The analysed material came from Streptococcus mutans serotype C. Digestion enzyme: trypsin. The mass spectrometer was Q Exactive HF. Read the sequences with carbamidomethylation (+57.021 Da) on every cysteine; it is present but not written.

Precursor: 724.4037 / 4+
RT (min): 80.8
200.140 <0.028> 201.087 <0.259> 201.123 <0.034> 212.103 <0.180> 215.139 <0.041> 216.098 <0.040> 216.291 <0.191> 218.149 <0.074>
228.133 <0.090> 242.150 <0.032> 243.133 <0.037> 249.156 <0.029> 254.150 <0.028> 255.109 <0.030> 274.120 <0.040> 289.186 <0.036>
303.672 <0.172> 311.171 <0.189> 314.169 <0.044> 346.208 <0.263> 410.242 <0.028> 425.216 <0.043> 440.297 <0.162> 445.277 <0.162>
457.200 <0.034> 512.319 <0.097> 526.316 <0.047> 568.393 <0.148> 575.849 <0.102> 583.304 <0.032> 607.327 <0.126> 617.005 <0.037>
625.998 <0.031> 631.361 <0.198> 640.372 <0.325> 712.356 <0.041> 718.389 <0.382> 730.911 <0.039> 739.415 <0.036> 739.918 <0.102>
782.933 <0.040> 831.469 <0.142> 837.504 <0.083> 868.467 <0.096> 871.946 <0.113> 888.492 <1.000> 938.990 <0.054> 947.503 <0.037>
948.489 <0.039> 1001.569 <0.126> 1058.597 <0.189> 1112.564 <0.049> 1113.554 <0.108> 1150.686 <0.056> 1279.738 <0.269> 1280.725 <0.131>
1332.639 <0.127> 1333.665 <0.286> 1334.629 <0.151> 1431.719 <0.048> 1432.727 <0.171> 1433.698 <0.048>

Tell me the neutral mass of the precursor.
2893.586 Da = 4 × (m/z − 1.00728).

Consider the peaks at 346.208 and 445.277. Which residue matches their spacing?
Delta = 99.069; match: valine (V) (residue mass 99.068).

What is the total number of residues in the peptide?
Number of residues: 29.

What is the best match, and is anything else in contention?
  RGLIKPGDTIVEPTSGNTGIGLSWVGAAK [0.90]

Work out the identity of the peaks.
y9 at 888.492, y7 at 718.389, b12++ at 640.372, b12 at 1279.738, y4 at 346.208, y6 at 631.361, y11 at 1058.597, b4 at 440.297, y5 at 445.277, b5 at 568.393, y8 at 831.469, y10 at 1001.569, b11++ at 575.849, b17++ at 868.467, internal-GIG at 228.133, b8 at 837.504, y2 at 218.149, b11 at 1150.686, b19-NH3++ at 938.990, b10++ at 526.316, internal-TI at 215.139, internal-SW at 274.120, internal-NT at 216.098, b15++ at 782.933, b14-NH3++ at 730.911, b19++ at 947.503, y3 at 289.186, b14++ at 739.415, internal-PTSGN at 457.200, y2-NH3 at 201.123, internal-PGDTIV at 583.304, b8-H2O++ at 410.242, y2-H2O at 200.140

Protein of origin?
Cysteine synthase (cysK, A0AAX1JZP6), residues 59 to 87.

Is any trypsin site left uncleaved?
The enzyme failed to cut after R1, giving a count of 1.

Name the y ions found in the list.
y2, y3, y4, y5, y6, y7, y8, y9, y10 and y11.

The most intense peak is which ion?
That's y9 at m/z 888.492, in other words the last 9 residues (GLSWVGAAK), charge 1+.